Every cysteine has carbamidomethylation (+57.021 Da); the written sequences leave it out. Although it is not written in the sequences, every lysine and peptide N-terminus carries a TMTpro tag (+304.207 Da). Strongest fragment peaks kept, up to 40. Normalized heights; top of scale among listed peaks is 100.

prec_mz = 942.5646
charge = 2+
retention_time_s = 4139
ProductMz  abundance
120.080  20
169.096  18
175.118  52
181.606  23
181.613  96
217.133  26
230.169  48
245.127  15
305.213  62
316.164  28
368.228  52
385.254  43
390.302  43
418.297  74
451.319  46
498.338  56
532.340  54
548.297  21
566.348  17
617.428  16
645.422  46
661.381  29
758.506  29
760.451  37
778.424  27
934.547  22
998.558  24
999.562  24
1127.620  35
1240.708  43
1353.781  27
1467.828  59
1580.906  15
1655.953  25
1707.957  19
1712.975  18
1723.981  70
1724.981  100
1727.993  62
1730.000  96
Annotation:
  175.118 y1
  305.213 whole tag
  368.228 y3-17
  385.254 y3
  390.302 a1
  418.297 b1
  498.338 y4
  532.340 b2
  617.428 a3
  645.422 b3
  758.506 b4
  998.558 y9
  999.562 y9 isotope
  1240.708 b9-17
Top hit: LNLLQGQVSELPLR
Estimated probability: 0.99
Formula: C78[13C]7H147N21[15N]2O24 | Calculated monoisotopic mass: 1883.1165 Da | Backbone bonds with an ion: 8 of 13 | Source protein: MRN complex-interacting protein (MRNIP, Q6NTE8) | Residues: 59-72 | Taxon: Homo sapiens | Measured neutral mass: 1883.115 Da | Residues whose order the peaks leave open: G6-E10, P12-L13

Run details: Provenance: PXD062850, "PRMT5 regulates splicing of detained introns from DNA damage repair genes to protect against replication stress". Sample: Homo sapiens. Conditions of this sample: material: Merkel cell carcinoma cells. Protein digestion was performed with trypsin. The peptide ions were fragmented by HCD; the mass spectrometer was Orbitrap Eclipse.